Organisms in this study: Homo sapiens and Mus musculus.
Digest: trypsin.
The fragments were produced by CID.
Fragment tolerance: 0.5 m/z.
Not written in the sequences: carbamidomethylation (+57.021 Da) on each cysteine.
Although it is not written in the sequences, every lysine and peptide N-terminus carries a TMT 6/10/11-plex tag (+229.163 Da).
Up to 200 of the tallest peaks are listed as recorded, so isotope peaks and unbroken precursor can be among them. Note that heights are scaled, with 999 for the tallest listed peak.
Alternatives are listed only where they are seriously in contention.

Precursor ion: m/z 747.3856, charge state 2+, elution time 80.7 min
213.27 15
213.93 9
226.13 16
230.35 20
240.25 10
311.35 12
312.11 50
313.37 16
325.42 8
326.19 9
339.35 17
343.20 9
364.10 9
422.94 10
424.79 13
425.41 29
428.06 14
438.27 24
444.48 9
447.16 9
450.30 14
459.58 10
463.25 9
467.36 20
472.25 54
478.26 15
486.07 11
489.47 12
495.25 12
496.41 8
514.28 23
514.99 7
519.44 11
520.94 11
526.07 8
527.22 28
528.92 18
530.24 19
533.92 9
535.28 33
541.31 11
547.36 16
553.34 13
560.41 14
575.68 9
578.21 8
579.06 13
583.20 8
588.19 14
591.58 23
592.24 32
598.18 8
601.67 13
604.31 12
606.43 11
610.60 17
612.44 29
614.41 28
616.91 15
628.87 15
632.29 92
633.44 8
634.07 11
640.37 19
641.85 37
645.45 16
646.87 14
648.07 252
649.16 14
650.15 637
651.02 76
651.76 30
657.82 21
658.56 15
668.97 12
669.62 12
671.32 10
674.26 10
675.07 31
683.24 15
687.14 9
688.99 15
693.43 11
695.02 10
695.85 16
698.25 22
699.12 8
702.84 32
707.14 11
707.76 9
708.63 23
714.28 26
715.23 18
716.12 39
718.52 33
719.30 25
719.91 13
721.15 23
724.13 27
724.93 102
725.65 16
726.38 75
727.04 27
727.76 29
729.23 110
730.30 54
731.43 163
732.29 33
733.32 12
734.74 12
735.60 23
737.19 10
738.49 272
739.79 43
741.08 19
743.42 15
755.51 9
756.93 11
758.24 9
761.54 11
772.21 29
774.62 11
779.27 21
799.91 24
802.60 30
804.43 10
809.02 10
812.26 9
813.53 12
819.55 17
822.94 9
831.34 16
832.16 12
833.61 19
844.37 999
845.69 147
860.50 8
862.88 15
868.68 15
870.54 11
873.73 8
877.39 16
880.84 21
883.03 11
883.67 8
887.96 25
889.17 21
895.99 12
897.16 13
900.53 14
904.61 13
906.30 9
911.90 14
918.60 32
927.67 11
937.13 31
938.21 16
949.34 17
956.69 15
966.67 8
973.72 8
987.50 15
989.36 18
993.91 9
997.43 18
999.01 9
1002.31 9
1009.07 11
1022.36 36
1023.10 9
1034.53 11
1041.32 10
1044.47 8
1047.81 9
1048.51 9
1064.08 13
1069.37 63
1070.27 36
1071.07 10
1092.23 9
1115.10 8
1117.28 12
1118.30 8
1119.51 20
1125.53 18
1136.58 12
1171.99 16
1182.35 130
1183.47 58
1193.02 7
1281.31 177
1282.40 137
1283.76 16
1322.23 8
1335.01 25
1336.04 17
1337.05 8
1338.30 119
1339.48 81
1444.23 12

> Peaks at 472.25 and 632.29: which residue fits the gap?
The spacing comes out at 160.04. That corresponds to cysteine (C) with carbamidomethylation, residue mass 160.03.

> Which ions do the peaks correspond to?
312.11: y3, 472.25: b2, 632.29: b3, 633.44: b3 isotope, 650.15: y6, 651.02: y6 isotope, 729.23: b4, 730.30: b4 isotope, 738.49: precursor-H2O++, 844.37: b5, 1022.36: y9, 1069.37: b7, 1070.27: b7 isotope, 1182.35: b8, 1183.47: b8 isotope, 1281.31: b9, 1282.40: b9 isotope, 1338.30: b10, 1339.48: b10 isotope

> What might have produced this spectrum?
LECPDPQIVGH (99%)

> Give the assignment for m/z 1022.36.
For m/z 1022.36, the assignment is y9: the last 9 residues (CPDPQIVGH), charge 1+.